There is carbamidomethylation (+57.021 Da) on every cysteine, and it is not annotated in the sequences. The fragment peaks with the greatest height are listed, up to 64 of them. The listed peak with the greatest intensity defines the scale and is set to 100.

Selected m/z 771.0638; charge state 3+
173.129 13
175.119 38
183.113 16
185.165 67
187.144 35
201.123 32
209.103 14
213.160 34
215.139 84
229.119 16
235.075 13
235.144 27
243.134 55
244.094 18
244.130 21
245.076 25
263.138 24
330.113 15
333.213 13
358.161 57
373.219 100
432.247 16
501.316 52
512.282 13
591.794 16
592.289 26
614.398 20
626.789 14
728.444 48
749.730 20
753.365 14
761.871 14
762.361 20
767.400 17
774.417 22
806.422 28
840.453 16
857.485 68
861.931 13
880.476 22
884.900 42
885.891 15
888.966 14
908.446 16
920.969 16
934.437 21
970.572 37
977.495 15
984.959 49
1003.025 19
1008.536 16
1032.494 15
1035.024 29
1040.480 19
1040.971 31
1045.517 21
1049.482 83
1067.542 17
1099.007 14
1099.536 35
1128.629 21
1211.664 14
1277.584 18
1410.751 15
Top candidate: IEDLTQHAQM(+15.99)SAIENLKPTR
Estimated confidence: 99%
Modified residues: oxidation on M10; Chemical formula: C97H163N29O34S; Theoretical neutral mass: 2310.1638 Da; Explained intensity: 54%; Cleavages seen: 14 of 19; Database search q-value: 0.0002; Stretches of unproven order: T5-Q6, H7-A8, Q9-M10, S11-A12, P18-T19
What each peak is: {"175.12": "y1", "373.22": "y3", "501.32": "y4", "614.40": "y5", "728.44": "y6", "857.49": "y7", "970.57": "y8", "1128.63": "y10", "806.42": "y14²⁺", "920.97": "y16²⁺", "1035.02": "y18²⁺", "1099.54": "y19²⁺", "243.13": "b2", "358.16": "b3", "908.45": "b8", "840.45": "y7-NH3", "774.42": "y14-CH4SO²⁺", "861.93": "y15-NH3²⁺", "888.97": "y16-CH4SO²⁺", "1003.03": "y18-CH4SO²⁺", "1067.54": "y19-CH4SO²⁺", "626.79": "b11-H2O²⁺", "215.14": "a2", "749.73": "precursor-CH4SO³⁺", "201.12": "DL-CO internal", "209.10": "HA internal", "229.12": "DL internal", "235.08": "M(+15.99)S internal", "244.09": "EN internal", "245.08": "ED internal"}

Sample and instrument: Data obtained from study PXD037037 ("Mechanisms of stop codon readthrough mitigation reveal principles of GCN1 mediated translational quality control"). The study's record names Caenorhabditis elegans and Homo sapiens. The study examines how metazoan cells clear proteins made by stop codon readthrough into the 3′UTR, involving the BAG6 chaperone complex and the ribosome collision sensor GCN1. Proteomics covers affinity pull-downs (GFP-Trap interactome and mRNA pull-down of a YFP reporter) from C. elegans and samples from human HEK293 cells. The protease here was trypsin. Data were collected with HCD fragmentation on Q Exactive HF.